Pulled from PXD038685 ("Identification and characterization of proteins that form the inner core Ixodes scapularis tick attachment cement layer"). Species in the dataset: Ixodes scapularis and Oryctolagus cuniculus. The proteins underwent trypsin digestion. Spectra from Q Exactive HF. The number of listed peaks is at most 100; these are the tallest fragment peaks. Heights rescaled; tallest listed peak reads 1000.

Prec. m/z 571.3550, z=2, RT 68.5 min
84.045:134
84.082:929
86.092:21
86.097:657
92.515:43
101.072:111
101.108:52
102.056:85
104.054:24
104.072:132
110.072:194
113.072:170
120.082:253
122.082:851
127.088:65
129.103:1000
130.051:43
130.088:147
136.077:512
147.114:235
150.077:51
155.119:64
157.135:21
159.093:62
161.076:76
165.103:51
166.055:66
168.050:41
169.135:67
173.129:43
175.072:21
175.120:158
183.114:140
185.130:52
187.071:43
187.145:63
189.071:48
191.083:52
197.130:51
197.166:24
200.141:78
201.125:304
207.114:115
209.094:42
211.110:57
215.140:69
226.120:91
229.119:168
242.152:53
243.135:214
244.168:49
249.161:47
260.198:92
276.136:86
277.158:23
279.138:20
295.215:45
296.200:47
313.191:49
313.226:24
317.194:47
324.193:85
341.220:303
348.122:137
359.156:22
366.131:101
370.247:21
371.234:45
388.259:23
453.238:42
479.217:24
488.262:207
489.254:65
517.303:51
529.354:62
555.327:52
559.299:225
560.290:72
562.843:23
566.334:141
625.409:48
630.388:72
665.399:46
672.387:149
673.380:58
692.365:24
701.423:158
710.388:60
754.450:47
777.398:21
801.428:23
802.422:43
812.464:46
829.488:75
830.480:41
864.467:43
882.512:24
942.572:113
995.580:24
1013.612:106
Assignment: KALQALEQLK (99%)
Elemental formula: C51H92N14O15
Theoretical neutral mass: 1140.6867 Da
Mass error: +7.7 ppm
Bonds covered: 9 of 9
Peak identities: 147.114 y1 +K, 260.198 y2 +L, 388.259 y3 +Q, 517.303 y4 +E, 630.388 y5 +L, 701.423 y6 +A, 829.488 y7 +Q, 942.572 y8 +L, 1013.612 y9 +A, 200.141 b2 +KA, 313.226 b3 +L, 625.409 b6 +QAL, 754.450 b7 +E, 882.512 b8 +Q, 129.103 y1-H2O, 130.088 y1-NH3, 370.247 y3-H2O, 371.234 y3-NH3, 812.464 y7-NH3, 183.114 b2-NH3, 295.215 b3-H2O, 296.200 b3-NH3, 101.108 a1, 562.843 prec-NH3++, 313.191 internal ALQ, 84.045 immonium E-H2O, 84.082 immonium K-NH3, 86.097 immonium L/I, 101.072 immonium Q, 102.056 immonium E